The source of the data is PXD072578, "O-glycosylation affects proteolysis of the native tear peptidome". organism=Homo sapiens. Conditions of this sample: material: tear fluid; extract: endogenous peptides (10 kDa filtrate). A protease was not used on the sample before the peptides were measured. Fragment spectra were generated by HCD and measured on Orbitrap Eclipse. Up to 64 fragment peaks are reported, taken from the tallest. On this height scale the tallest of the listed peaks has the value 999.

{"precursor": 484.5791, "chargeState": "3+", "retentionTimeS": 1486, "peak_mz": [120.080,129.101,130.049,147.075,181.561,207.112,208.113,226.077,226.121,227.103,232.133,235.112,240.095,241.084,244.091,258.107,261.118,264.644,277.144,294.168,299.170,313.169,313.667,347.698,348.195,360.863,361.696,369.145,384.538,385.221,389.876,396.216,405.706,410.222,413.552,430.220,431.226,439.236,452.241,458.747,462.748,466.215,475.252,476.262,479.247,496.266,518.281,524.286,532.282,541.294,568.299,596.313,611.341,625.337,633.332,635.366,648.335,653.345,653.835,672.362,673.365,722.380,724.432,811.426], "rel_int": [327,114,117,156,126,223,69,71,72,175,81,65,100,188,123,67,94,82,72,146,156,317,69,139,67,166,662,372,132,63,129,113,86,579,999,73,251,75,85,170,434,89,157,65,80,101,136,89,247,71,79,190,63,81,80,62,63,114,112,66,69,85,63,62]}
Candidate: HRHPPPPPFQNQ, probability 0.99
Modified residues: none
Monoisotopic mass: 1450.7218 Da
Share of listed intensity explained: 41%
Backbone bonds with an ion: 10 of 11
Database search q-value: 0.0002
Protein: Proline-rich protein 4 (PRR4, Q16378)
Taxon: Homo sapiens
Neutral mass: 1450.715 Da
Identified fragments: y1 +Q at 147.075; y2 +N at 261.118; b2 +HR at 294.168; b3 +H at 431.226; b4²⁺ +P at 264.644; b5 +P at 625.337; b5²⁺ at 313.169; b6 +P at 722.380; b6²⁺ at 361.696; b7²⁺ +P at 410.222; b8²⁺ +P at 458.747; b9²⁺ +F at 532.282; b10²⁺ +Q at 596.313; y1-NH3 at 130.049; y2-NH3 at 244.091; b2-NH3 at 277.144; b3-H2O²⁺ at 207.112; PPPF internal at 439.236; immonium F at 120.080